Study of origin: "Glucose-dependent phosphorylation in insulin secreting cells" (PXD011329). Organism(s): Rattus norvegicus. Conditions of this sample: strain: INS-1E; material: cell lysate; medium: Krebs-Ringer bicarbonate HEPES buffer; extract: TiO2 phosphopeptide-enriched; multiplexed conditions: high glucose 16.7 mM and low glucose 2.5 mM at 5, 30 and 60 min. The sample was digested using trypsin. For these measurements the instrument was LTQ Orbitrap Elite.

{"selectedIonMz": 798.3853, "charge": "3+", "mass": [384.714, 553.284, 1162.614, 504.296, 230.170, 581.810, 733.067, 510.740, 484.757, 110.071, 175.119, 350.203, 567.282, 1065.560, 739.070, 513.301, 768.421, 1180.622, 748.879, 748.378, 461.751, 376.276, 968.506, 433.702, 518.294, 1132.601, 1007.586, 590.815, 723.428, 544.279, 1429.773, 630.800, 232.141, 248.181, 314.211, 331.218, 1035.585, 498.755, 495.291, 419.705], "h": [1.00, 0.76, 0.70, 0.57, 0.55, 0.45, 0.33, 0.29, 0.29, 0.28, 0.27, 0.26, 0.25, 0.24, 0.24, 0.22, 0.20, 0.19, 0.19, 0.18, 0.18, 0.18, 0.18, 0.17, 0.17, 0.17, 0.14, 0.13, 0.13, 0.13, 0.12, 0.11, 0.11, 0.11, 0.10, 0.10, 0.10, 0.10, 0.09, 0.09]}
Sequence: (tmt)-TPRDS(ph)PGIPPS(ph)AGAHQLFR - high, 90%
Mods: a TMT 6/10/11-plex tag on the N-terminus, phosphorylation on S5 and phosphorylation on S11
Cleavages seen: 6 of 18
From protein: Ribosomal protein S6 kinase alpha-1 (Rps6ka1, Q63531)
Residues: 359-377
Organism: Rattus norvegicus
Annotated peaks: 110.071 (immonium H), 175.119 (y1+), 230.170 (whole tag), 331.218 (b1+), 350.203 (b4++), 384.714 (b5-H3PO4++), 433.702 (b5++), 461.751 (b7-H3PO4++), 484.757 (y9-H3PO4++), 510.740 (b7++), 518.294 (b8-H3PO4++), 567.282 (b8++), 581.810 (y11-H3PO4++), 630.800 (y11++), 768.421 (b5-H3PO4+), 968.506 (y9-H3PO4+), 1035.585 (b8-H3PO4+), 1065.560 (y10-H3PO4+), 1162.614 (y11-H3PO4+), 1429.773 (y14-H3PO4+)